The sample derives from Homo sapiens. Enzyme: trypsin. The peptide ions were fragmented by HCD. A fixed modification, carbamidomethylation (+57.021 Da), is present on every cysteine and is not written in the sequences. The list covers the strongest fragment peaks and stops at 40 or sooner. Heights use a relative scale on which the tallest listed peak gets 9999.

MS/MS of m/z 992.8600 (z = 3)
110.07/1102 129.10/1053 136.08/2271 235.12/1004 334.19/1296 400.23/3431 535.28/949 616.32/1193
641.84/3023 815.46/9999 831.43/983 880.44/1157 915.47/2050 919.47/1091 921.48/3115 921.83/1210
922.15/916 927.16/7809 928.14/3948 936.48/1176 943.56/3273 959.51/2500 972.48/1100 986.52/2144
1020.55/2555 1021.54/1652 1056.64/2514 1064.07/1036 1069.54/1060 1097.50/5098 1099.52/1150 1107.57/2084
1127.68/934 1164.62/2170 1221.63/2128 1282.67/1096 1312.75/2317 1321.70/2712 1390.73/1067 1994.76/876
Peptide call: VPHSLDLSSPNMANTVNAALKPLETLSR via the M+1 peak - 90%
Intensity explained: 45%
Backbone bonds with an ion: 11 of 27
Protein: E3 ubiquitin-protein ligase HUWE1 (HUWE1, Q7Z6Z7)
Location: 2228-2255
Taxon: Homo sapiens
Explained peaks: 815.46 is y7 | 943.56 is y8 | 1321.70 is y25²⁺ | 1020.55 is y19²⁺ | 1056.64 is y9 | 959.51 is y27³⁺ | 1312.75 is y12 | 986.52 is parent-H2O³⁺ | 1221.63 is y23²⁺ | 1107.57 is y21²⁺ | 334.19 is b3 | 936.48 is b9 | 110.07 is imm H | 1064.07 is y20²⁺ | 235.12 is internal-PH | 831.43 is b8-H2O | 1127.68 is y10